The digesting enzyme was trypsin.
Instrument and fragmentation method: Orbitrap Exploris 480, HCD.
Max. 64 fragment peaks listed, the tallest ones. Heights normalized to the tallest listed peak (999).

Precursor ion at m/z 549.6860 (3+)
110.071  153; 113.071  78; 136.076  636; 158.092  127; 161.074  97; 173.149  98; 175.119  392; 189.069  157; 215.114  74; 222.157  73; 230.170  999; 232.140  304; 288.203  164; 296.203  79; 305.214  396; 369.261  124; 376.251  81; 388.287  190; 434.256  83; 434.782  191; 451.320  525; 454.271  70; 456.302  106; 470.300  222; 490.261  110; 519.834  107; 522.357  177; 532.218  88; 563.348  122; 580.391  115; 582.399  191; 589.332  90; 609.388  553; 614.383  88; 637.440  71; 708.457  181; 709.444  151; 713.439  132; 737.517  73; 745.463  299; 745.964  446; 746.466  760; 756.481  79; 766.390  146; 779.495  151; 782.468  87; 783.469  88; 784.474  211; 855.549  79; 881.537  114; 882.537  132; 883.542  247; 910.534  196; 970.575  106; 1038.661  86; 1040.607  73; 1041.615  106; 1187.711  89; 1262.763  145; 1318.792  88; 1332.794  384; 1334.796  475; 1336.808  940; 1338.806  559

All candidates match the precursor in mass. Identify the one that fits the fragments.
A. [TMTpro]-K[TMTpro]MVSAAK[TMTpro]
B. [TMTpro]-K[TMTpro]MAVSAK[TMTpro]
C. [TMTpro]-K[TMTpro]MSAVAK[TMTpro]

Option B.

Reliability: very strong, 99%
Assignments: 305.214 is cleaved tag, 369.261 is b1^2, 434.782 is b2^2, 451.320 is y1, 470.300 is b3^2, 519.834 is b4^2, 522.357 is y2, 563.348 is b5^2, 609.388 is y3, 708.457 is y4, 737.517 is b1, 779.495 is y5, 910.534 is y6, 1038.661 is b4